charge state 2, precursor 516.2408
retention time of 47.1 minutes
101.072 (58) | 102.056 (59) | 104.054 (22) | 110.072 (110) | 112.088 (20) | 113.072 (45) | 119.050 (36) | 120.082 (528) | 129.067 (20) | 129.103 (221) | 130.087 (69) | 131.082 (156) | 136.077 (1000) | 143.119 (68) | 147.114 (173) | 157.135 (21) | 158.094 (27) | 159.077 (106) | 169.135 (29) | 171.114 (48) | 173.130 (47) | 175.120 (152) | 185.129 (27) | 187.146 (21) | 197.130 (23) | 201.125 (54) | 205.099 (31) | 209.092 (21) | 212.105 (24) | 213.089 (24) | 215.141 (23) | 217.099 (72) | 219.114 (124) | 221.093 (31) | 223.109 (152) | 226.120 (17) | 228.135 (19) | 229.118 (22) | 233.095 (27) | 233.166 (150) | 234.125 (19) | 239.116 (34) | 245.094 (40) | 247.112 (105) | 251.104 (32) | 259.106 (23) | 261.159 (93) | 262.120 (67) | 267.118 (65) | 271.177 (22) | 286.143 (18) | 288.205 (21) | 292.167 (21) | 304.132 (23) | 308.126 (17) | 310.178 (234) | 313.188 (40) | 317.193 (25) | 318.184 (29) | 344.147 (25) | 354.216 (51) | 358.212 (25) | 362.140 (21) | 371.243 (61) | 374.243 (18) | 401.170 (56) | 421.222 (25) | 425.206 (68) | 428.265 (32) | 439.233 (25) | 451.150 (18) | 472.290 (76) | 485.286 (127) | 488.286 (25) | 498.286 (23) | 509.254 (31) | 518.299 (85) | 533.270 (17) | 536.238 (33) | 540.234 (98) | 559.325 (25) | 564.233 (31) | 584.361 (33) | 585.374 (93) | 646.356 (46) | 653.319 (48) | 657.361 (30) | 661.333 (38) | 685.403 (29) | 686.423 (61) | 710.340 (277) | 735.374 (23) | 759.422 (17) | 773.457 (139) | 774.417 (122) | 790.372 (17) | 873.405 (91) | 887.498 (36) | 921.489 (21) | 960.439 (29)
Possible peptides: {"ASYGIDDYK": "99%"}
Modified residues: none
Elemental formula: C46H66N10O17
Calculated mass: 1030.4607 Da
Cleavages seen: 8 of 8
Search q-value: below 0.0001
Residues the ladder does not order: none
Peak identities:
y1-H2O+	129.10
y1-NH3+	130.09
a2+	131.08
immonium Y	136.08
y1+	147.11
b2+	159.08
internal GID	286.14
y2-H2O+	292.17
b3-H2O+	304.13
internal SYG	308.13
y2+	310.18
internal IDD	344.15
internal GIDD	401.17
y3+	425.21
y4+	540.23
y5+	653.32
y6+	710.34
y7+	873.41
y8+	960.44
Apparently also in the isolation window: HTLSYQETVGGPVR [z=3] - y1+ 175.12, b2+ 239.12, y3+ 371.24, y4+ 428.27, b4+ 439.23, y5+ 485.29, y7+ 685.40

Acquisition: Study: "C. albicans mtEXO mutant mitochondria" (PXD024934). The sample under study is from Candida albicans. Recorded for this sample: material: isolated mitochondria; extract: FASP trypsin digest. Digestion protease: trypsin. Spectra from LTQ Orbitrap Elite, fragmentation method HCD.